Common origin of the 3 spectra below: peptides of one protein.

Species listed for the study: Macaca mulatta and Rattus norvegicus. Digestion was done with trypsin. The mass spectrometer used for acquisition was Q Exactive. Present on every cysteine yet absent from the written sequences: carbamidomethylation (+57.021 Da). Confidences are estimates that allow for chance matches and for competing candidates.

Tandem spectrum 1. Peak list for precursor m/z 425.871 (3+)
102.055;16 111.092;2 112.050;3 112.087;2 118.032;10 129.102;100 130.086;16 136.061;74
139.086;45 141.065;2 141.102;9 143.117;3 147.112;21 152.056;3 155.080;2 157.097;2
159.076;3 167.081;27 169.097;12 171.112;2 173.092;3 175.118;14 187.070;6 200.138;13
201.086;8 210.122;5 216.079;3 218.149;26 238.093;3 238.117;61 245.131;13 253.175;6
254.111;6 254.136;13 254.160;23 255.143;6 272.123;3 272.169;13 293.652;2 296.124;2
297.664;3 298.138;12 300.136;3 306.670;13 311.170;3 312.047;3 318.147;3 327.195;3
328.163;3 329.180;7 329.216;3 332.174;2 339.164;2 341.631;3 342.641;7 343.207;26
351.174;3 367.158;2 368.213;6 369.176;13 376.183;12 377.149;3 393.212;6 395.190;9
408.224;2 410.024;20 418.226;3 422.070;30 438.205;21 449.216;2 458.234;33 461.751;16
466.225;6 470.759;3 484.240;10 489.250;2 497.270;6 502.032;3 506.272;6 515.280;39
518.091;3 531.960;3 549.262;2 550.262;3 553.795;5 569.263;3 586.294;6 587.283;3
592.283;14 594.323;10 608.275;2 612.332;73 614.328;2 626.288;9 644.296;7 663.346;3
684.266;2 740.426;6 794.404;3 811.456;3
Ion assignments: y1 +K at 147.112, y2 +A at 218.149, y4 +AE at 418.226, y5 +P at 515.280, y6 +P at 612.332, y6^2 at 306.670, y7 +K at 740.426, y8 +A at 811.456, y9^2 +E at 470.759, y10^2 +A at 506.272, y1-H2O at 129.102, y1-NH3 at 130.086, y2-H2O at 200.138, y3-H2O at 329.180, y5-H2O at 497.270, y6-H2O at 594.323, y6-H2O^2 at 297.664, y9-H2O^2 at 461.751, b2-H3PO4 at 167.081, b3-H3PO4 at 238.117, b4-H3PO4 at 367.158, b7-H3PO4 at 663.346, b7-H3PO4^2 at 332.174, parent-H3PO4^3 at 393.212, internal-AEA-H2O at 254.111, internal-AEA at 272.123, internal-PAE at 298.138, internal-PAEA at 369.176, internal-PPAE at 395.190, internal-PPAEA at 466.225, E immonium at 102.055
Ranking:
* S[+79.9663]PAEAKPPAEAK | confident, 99%

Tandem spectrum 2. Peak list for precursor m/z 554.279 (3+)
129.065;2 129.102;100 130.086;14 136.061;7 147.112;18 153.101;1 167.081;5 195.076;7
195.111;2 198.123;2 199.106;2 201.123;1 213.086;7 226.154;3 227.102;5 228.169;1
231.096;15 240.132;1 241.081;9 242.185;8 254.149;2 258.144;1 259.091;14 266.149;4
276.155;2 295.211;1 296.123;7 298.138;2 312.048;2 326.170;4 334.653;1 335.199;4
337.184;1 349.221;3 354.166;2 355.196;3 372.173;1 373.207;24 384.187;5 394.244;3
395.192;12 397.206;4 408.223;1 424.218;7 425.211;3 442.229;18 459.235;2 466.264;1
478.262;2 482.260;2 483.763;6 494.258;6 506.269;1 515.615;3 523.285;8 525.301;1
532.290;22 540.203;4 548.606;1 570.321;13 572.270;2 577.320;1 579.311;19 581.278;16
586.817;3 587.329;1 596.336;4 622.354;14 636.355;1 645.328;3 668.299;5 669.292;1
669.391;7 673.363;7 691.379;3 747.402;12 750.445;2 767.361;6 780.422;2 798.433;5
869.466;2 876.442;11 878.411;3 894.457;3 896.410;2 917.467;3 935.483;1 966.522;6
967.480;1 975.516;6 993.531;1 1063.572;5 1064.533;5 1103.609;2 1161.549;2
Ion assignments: y1 +K at 147.112, y2 +E at 276.155, y3 +P at 373.207, y4 +S[+79.9663] at 540.203, y5 +K at 668.299, y5^2 at 334.653, y6 +V at 767.361, y6^2 at 384.187, y7 +E at 896.410, y10 +PPA at 1161.549, y10^2 at 581.278, y11^2 +K at 645.328, b2 +EE at 259.091, b3 +I at 372.173, b8 at 894.457, b9 +V at 993.531, y1-H2O at 129.102, y1-NH3 at 130.086, y2-H2O at 258.144, y3-H2O at 355.196, y4-H3PO4 at 442.229, y5-H3PO4 at 570.321, y6-H3PO4 at 669.391, y6-H3PO4^2 at 335.199, y7-H3PO4 at 798.433, y8-H3PO4 at 869.466, y9-H3PO4 at 966.522, y9-H3PO4^2 at 483.763, y10-H3PO4 at 1063.572, y10-H3PO4^2 at 532.290, y10-H2O^2 at 572.270, y11-H3PO4^2 at 596.336, b2-H2O at 241.081, b3-H2O at 354.166, b4-H2O at 482.260, b5-H2O at 579.311, b7-H2O at 747.402, b8-H2O at 876.442, b9-H2O at 975.516, b10-H2O at 1103.609, a2 at 231.096, parent-NH3^3 at 548.606, internal-PP at 195.111, internal-PE-CO at 199.106, internal-KP at 226.154, internal-PE at 227.102, internal-VK at 228.169, internal-IK at 242.185, internal-PPA at 266.149, internal-PAE at 298.138, internal-KPPA at 394.244, internal-PPAE at 395.192, internal-PAEV at 397.206, internal-PPAEV at 494.258, internal-PAEVK at 525.301, internal-PPAEVK at 622.354
Ranking:
* EEIKPPAEVKS[+79.9663]PEK | confident, 99%

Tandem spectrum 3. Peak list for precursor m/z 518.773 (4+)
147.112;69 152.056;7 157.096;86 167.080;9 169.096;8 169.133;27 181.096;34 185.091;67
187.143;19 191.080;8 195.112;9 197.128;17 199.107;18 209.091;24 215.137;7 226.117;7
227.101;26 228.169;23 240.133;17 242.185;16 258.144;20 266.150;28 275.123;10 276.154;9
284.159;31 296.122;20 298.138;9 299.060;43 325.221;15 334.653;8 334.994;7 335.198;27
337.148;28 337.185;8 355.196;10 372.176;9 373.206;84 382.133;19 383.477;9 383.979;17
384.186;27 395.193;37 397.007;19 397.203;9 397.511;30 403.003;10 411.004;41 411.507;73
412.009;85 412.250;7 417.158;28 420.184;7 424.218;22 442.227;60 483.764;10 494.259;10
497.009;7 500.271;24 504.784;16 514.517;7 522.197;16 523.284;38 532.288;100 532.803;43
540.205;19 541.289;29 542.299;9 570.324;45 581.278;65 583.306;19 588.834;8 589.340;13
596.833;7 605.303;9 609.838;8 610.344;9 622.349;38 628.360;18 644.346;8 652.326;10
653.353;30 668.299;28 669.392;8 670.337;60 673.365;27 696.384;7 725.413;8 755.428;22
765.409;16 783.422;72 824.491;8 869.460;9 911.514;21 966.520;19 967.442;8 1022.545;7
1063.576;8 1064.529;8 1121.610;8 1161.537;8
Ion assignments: y1 +K at 147.112, y2 +E at 276.154, y3 +P at 373.206, y4 +S[+79.9663] at 540.205, y5 +K at 668.299, y5^2 at 334.653, y6^2 +V at 384.186, y8 +AE at 967.442, y10 +PP at 1161.537, y10^2 at 581.278, y17^4 at 497.009, b2 +SP at 185.091, b3 +V at 284.159, b4 +K at 412.250, b5 +E at 541.289, b6 +E at 670.337, b7 +I at 783.422, b8 +K at 911.514, b9^2 +P at 504.784, b11^2 +PA at 588.834, b12^2 +E at 653.353, y2-H2O at 258.144, y3-H2O at 355.196, y4-H3PO4 at 442.227, y4-H2O at 522.197, y5-H3PO4 at 570.324, y6-H3PO4 at 669.392, y6-H3PO4^2 at 335.198, y8-H3PO4 at 869.460, y9-H3PO4 at 966.520, y9-H3PO4^2 at 483.764, y10-H3PO4 at 1063.576, y10-H3PO4^2 at 532.288, b2-H2O at 167.080, b3-H2O at 266.150, b5-H2O at 523.284, b6-H2O at 652.326, b7-H2O at 765.409, b12-H2O^2 at 644.346, a2 at 157.096, a7 at 755.428, parent-NH3^4 at 514.517, internal-PA at 169.096, internal-PV-CO at 169.133, internal-PP at 195.112, internal-PV at 197.128, internal-PE-CO at 199.107, internal-PE-H2O at 209.091, internal-PE at 227.101, internal-VK at 228.169, internal-IK at 242.185, internal-PAE at 298.138, internal-PVK at 325.221, internal-EEI at 372.176, internal-PPAE at 395.193, internal-PAEV at 397.203, internal-PPAEV at 494.259, internal-KEEI at 500.271, internal-PVKEE at 583.306, internal-PPAEVK at 622.349, internal-PVKEEI at 696.384
Ranking:
* SPVKEEIKPPAEVKS[+79.9663]PEK | confident, 99%

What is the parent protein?
Neurofilament heavy polypeptide (Nefh, P16884, Rattus norvegicus).

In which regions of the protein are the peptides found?
SPAEAKPPAEAK (720-731), SPVKEEIKPPAEVKSPEK (788-805), EEIKPPAEVKSPEK (792-805).

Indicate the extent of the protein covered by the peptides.
In residues: 30 of 1072, or 3%.